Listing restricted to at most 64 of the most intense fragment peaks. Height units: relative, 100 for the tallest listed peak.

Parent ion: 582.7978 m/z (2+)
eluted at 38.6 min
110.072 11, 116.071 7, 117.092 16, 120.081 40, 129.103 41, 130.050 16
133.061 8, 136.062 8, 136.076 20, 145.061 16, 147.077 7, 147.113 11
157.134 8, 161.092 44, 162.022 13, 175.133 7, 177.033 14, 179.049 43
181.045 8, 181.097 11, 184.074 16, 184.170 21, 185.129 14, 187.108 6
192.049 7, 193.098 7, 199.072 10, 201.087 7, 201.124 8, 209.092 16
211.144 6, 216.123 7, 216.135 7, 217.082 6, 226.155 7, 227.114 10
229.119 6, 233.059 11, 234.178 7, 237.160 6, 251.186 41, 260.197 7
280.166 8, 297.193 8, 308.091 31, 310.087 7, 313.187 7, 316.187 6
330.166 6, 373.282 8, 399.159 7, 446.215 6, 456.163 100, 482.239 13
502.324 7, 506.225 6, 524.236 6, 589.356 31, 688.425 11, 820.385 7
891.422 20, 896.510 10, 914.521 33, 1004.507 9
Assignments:
y_2 +AA: 161.092
b_2 +SK: 216.135
b_7: 820.385
b_8 +A: 891.422
b_8++: 446.215
b_9 +L: 1004.507
Imm-F: 120.081
Interpretation: SKEAFQEALAA [probable, 90%]
PTMs: none
Formula: C51H81N13O18
Error: -1.0 ppm
Explained intensity: 14%
Cleavages seen: 4 of 10
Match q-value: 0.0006
From protein: Thioredoxin (Txn, P10639)
Position in protein: 7-17
Protein's organism: Mus musculus
Neutral mass: 1163.581 Da

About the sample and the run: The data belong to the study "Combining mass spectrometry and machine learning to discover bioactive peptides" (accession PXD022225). In terms of species, the sample is from Mus musculus. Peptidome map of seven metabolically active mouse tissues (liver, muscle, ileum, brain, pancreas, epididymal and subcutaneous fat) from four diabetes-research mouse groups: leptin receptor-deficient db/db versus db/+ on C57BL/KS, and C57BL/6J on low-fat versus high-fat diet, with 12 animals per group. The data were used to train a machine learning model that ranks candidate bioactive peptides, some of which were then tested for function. The workflow contained no protease digestion step. Ions fragmented via HCD.